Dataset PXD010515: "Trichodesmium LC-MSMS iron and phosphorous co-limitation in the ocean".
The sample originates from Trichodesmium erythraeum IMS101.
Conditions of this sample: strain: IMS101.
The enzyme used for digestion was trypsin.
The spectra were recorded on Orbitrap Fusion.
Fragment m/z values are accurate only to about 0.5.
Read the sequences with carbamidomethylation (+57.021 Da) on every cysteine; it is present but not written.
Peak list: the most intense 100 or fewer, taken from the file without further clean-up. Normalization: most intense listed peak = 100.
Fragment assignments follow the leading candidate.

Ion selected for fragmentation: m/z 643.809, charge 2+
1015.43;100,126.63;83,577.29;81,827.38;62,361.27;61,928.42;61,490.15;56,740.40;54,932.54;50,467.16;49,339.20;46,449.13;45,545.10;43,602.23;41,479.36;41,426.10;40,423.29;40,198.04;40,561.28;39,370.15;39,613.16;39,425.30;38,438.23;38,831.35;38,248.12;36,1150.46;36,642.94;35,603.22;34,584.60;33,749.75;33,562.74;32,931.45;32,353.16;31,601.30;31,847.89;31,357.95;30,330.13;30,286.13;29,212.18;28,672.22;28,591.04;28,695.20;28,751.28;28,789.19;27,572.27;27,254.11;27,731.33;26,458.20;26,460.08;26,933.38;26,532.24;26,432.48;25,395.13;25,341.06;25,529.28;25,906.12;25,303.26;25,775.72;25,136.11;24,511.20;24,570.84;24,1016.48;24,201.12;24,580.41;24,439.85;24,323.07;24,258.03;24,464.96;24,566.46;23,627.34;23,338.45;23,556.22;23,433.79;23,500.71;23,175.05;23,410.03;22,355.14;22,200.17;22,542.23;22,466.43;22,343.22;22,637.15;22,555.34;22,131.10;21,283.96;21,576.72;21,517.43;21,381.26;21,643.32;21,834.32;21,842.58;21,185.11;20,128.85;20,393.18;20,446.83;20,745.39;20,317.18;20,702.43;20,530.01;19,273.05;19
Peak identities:
- 248.12: y2 +TK
- 361.27: y3 +I
- 490.15: y4 +E
- 577.29: y5 +S
- 740.40: y6 +Y
- 827.38: y7 +S
- 928.42: y8 +T
- 1015.43: y9 +S
- 572.27: y10 2+ +Q
- 460.08: b4
- 343.22: y3-H2O
- 254.11: b2-H2O
- 341.06: b3-H2O
- 529.28: b5-H2O
- 136.11: immonium Y
- 1016.48: y9 isotope
ID: [Acetyl]-TQSTSYSEITK
Probability correct: 99%
Elemental formula: C54H87N13O23
Share of listed intensity explained: 23%
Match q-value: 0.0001
Source protein: C-methyltransferase (Tery_2265, Q112T1)
Residues: 2-12
Protein's organism: Trichodesmium erythraeum
Neutral mass: 1285.603 Da
Stretches of unproven order: T10-K11